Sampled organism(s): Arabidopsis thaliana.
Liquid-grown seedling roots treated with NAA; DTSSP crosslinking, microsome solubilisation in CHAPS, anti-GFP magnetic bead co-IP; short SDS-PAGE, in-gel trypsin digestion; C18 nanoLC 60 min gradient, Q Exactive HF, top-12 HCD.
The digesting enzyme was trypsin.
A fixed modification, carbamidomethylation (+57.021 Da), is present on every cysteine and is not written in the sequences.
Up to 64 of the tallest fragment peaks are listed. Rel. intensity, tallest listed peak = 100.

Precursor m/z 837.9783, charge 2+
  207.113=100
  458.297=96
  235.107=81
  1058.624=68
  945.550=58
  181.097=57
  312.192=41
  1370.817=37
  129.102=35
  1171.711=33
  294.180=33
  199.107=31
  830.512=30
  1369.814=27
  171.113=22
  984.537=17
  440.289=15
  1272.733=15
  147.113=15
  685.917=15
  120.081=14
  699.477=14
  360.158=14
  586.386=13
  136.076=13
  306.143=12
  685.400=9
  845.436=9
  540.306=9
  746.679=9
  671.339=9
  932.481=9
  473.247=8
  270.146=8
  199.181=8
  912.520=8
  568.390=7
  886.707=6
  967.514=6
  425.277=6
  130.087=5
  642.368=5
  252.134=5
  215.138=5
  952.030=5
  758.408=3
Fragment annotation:
147.113: y_1 +K
458.297: y_4 +PTI
586.386: y_5 +K
699.477: y_6 +L
830.512: y_7 +M
945.550: y_8 +D
1058.624: y_9 +I
1171.711: y_10 +L
1369.814: y_12 +PT
685.400: y_12²⁺
235.107: b_2 +SF
306.143: b_3 +A
845.436: b_8
129.102: y_1-H2O
130.087: y_1-NH3
440.289: y_4-H2O
568.390: y_5-H2O
207.113: a_2
171.113: int(PT-CO)
181.097: int(PT-H2O)
199.107: int(PT)
215.138: int(TL)
252.134: int(APT-H2O)
270.146: int(APT)
294.180: int(PTL-H2O)
312.192: int(PTL)
360.158: int(IDM)
425.277: int(PTLI)
671.339: int(PTLIDM)
120.081: imm F
1370.817: y_12 13C
Peptide call: SFAPTLIDMLKPTIK (prob. 0.99)
Modified residues: none
Formula: C78H131N17O21S
Calculated monoisotopic mass: 1673.9426 Da
Explained intensity: 87%
Bond coverage: 10 of 14
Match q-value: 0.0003
Order taken from the database: S1-F2, P4-T5, P12-I14